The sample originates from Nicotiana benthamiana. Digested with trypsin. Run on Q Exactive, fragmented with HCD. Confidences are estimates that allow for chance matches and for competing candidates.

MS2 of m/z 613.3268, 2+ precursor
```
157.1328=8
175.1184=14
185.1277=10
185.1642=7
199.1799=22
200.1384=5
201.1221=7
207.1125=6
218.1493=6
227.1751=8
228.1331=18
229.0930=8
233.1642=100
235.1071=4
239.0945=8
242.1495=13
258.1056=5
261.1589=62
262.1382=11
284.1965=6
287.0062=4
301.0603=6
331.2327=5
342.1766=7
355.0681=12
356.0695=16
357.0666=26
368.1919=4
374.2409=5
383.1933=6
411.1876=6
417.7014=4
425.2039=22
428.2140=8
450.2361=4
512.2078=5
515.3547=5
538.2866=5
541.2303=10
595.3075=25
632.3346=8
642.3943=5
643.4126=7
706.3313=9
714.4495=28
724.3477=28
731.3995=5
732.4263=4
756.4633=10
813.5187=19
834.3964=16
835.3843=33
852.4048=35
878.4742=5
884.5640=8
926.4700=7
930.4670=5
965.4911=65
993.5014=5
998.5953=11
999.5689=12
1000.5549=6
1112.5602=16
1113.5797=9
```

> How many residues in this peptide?
It contains 10 residues.

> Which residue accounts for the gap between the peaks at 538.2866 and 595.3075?
The step is 57.0209; glycine (G) has residue mass 57.0215 and matches it.

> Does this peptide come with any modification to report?
None to report.

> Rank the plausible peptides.
- LFIQEGIYDK, probability 99%

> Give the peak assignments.
y2 = 262.1382, y3 = 425.2039, y4 = 538.2866, y5 = 595.3075, y6 = 724.3477, y7 = 852.4048, y8 = 965.4911, y9 = 1112.5602, b2 = 261.1589, b3 = 374.2409, y6-H2O = 706.3313, y7-H2O = 834.3964, y7-NH3 = 835.3843, y7-H2O++ = 417.7014, a2 = 233.1642, int IQ = 242.1495, int QE = 258.1056, int IQEG = 428.2140

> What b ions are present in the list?
b2 and b3.

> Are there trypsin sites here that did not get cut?
Zero missed sites.

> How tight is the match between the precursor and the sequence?
By calculation the m/z is 613.3268, which means an error of 0.0 ppm.

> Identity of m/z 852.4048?
The peak at m/z 852.4048 is assigned to y7, which represents the last 7 residues (QEGIYDK), charge 1+.